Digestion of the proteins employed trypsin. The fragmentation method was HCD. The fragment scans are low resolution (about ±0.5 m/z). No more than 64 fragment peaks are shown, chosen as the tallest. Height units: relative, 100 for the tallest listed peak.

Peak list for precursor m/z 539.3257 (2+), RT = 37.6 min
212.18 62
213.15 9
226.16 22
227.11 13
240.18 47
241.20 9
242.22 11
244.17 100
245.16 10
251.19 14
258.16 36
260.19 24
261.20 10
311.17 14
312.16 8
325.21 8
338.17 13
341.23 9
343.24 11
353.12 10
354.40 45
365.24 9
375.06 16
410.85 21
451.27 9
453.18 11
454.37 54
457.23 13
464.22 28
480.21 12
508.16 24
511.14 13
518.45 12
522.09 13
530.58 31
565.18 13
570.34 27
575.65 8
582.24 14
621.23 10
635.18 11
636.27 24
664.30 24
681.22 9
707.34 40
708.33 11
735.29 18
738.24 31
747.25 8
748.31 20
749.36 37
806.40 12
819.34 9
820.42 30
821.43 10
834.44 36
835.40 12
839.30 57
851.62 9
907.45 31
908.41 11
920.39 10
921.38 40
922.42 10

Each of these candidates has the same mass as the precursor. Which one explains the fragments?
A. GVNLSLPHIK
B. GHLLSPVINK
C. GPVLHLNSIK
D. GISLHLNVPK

GISLHLNVPK (D). b and y ions matched: 4 for A, 5 for B, 2 for C and 17 for D.

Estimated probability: 99%
What each peak is: y2 = 244.17, y3 = 343.24, y4 = 457.23, y5 = 570.34, y6 = 707.34, y6^2 = 354.40, y7 = 820.42, y7^2 = 410.85, y8 = 907.45, y8^2 = 454.37, b3 = 258.16, b5 = 508.16, b6 = 621.23, b7 = 735.29, b8 = 834.44, y2-H2O = 226.16, y3-H2O = 325.21, b3-H2O = 240.18, b4-H2O = 353.12, precursor-H2O^2 = 530.58, y6+i = 708.33, y7+i = 821.43, b8+i = 835.40, y8+i = 908.41